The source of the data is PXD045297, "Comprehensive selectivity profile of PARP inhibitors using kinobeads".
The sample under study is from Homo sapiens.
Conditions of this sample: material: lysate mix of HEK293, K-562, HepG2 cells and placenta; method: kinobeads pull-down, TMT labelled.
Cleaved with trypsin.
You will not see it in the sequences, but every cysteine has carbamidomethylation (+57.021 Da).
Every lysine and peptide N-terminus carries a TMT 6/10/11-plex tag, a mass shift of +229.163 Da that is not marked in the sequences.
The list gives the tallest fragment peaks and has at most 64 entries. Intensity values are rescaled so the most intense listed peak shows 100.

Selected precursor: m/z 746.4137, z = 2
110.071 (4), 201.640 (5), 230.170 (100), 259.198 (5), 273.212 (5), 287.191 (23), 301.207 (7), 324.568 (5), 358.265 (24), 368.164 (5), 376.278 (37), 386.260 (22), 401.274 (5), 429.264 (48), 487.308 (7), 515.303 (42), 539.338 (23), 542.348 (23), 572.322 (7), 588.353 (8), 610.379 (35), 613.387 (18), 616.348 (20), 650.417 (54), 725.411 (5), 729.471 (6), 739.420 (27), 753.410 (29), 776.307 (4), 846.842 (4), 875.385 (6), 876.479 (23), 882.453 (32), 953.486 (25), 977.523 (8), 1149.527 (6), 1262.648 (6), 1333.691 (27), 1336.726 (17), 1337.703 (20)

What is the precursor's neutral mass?
1490.813 Da, i.e. (m/z − 1.00728) × 2.

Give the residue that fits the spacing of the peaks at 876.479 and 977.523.
Spacing 101.044 -> threonine (T), residue mass 101.048.

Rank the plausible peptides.
GVETHEAYK (high, 99%)

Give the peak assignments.
* 376.278 = y1+
* 539.338 = y2+
* 610.379 = y3+
* 739.420 = y4+
* 876.479 = y5+
* 977.523 = y6+
* 287.191 = b1+
* 386.260 = b2+
* 515.303 = b3+
* 616.348 = b4+
* 753.410 = b5+
* 882.453 = b6+
* 953.486 = b7+
* 259.198 = a1+
* 358.265 = a2+
* 487.308 = a3+
* 588.353 = a4+
* 725.411 = a5+
* 110.071 = H immonium
* 230.170 = whole tag

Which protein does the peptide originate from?
Ribosyldihydronicotinamide dehydrogenase [quinone] (NQO2, P16083), residues 69 to 77.

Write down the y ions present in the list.
y1, y2, y3, y4, y5 and y6.

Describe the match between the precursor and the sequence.
The calculated m/z equals 746.4140; accordingly, the error equals -0.4 ppm.